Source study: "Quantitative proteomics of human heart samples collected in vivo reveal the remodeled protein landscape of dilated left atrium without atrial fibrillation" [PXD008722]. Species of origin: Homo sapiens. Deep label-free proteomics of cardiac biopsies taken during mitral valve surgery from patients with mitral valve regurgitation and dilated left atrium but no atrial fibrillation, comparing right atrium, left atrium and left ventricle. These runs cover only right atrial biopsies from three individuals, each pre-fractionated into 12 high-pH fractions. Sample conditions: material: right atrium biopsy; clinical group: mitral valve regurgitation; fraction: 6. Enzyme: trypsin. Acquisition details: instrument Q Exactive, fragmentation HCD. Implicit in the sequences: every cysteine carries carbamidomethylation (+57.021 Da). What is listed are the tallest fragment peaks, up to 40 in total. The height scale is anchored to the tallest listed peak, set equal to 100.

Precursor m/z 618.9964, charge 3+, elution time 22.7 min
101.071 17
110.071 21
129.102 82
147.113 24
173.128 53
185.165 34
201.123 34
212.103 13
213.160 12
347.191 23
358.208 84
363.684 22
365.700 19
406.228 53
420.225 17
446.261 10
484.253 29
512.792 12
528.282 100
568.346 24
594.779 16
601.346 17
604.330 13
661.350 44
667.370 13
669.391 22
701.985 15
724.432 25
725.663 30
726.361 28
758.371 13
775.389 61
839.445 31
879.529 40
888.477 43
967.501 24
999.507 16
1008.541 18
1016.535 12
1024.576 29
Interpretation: KAHIM[Oxidation]EIQLNGGTVAEK (99%)
Elemental formula: C79H135N23O26S; Bonds covered: 9 of 16; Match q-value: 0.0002; Protein: Ribosomal protein uL3-like (RPL3L, Q92901); Location: 177-193; Organism: Homo sapiens
Fragment annotation: 129.102 = y1-18 | 775.389 = y8 | 661.350 = y7 | 888.477 = y9 | 839.445 = b7 | 484.253 = b8^2+ | 726.361 = b6 | 147.113 = y1 | 967.501 = b8 | 347.191 = y3 | 363.684 = b6^2+ | 110.071 = H immonium | 101.071 = Q immonium | 420.225 = b7^2+ | 999.507 = y10-17 | 758.371 = y8-17 | 604.330 = y6 | 1016.535 = y10 | 446.261 = y4
Looks chimeric with: LVDGKGVPIPNK (2+, m/z 618.87): 213.160 = b2 | 358.208 = y3 | 568.346 = y5 | 669.391 = b7 | 724.432 = y7 | 879.529 = b9 | 1024.576 = y10